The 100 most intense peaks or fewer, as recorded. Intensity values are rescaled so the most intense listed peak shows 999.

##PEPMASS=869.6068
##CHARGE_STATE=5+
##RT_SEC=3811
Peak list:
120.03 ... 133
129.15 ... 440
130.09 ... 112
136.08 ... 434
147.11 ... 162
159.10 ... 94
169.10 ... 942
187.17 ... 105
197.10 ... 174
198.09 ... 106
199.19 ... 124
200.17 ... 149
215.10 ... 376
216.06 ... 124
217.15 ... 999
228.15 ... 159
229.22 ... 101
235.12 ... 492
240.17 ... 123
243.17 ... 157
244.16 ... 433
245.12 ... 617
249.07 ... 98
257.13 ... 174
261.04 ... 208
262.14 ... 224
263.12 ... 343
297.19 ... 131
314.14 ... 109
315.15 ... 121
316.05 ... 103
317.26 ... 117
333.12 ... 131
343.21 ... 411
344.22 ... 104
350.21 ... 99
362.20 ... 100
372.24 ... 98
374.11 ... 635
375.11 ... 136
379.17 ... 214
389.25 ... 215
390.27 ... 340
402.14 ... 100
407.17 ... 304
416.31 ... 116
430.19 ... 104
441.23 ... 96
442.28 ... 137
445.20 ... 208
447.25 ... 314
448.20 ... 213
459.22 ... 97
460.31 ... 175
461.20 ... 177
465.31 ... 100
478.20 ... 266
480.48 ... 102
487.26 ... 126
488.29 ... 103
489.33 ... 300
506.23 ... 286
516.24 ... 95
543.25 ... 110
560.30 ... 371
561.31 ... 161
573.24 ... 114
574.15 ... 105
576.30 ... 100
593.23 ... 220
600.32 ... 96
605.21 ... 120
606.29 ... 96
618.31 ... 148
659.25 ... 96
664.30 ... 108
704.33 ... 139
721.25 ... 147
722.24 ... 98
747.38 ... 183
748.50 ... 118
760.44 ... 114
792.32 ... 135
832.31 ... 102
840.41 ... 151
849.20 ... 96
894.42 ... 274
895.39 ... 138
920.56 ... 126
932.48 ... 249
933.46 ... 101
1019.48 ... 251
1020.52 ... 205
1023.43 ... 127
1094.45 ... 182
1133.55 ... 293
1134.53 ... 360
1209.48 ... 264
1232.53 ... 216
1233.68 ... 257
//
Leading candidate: LMEIAQQQHAQQQAGSADASANNAKDDDVVDAEFEEVKDK
Certainty: 90%
Chemical formula: C179H283N53O71S
Calculated mass: 4342.9884 Da
Mass error: +2.1 ppm
Bonds covered: 14 of 39
Observed mass: 4342.998 Da
Labelled peaks: 147.11 y1, 262.14 y2, 390.27 y3, 489.33 y4, 618.31 y5, 747.38 y6, 894.42 y7, 1023.43 y8, 1094.45 y9, 1209.48 y10, 245.12 b2, 374.11 b3, 487.26 b4, 1232.53 b24(2+), 129.15 y1-18, 372.24 y3-18, 600.32 y5-18, 1133.55 b10-17, 217.15 a2, 459.22 a4, 244.16 b4(2+) or y2-18, 704.33 y12(2+) or b12(2+), 120.03 imm F, 375.11 b3+i, 895.39 y7+i

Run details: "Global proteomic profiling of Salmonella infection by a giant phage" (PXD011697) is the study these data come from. organism=Salmonella phage SPN3US. The sample: material: cells; medium: M9CA medium with glucose. The peptides come from proteins digested with trypsin. Spectra were acquired on Orbitrap Fusion Lumos. Low-resolution MS/MS; allow 0.5 m/z on fragment masses.